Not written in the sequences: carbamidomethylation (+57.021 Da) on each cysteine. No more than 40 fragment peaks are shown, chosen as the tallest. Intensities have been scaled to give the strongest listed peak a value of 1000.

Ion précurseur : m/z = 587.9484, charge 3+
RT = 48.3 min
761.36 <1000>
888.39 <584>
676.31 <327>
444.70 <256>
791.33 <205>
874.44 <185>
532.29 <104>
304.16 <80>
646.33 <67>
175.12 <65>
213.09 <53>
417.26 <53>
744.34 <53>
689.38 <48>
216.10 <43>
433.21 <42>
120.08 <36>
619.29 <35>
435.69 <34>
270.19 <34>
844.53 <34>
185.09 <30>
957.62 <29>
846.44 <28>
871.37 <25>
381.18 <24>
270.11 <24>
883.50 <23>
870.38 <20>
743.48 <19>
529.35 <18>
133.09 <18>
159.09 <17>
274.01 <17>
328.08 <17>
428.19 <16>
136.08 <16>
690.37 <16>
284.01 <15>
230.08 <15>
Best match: RLFDNDLPDGWEER
Chance of being right: 0.99
Runners-up: none close
PTMs: none
Molecular formula: C77H112N22O26
Theoretical neutral mass: 1760.8118 Da
Intensity explained: 90%
Observed mass: 1760.823 Da
Order taken from the database: R1-L2
Fragment matches: 761.36 is b6, 888.39 is y7, 676.31 is y5, 444.70 is y7++, 791.33 is y6, 874.44 is b7, 532.29 is b4, 304.16 is y2, 646.33 is b5, 175.12 is y1, 213.09 is internal-PD, 417.26 is b3, 744.34 is b6-NH3, 433.21 is y3, 120.08 is immonium F, 619.29 is y4, 435.69 is y7-H2O++, 270.19 is b2, 185.09 is internal-PD-CO, 871.37 is y7-NH3, 381.18 is b6++, 270.11 is internal-PDG, 870.38 is y7-H2O, 159.09 is immonium W, 230.08 is internal-DN

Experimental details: Origin (species): Homo sapiens. Ion dissociation was performed by HCD.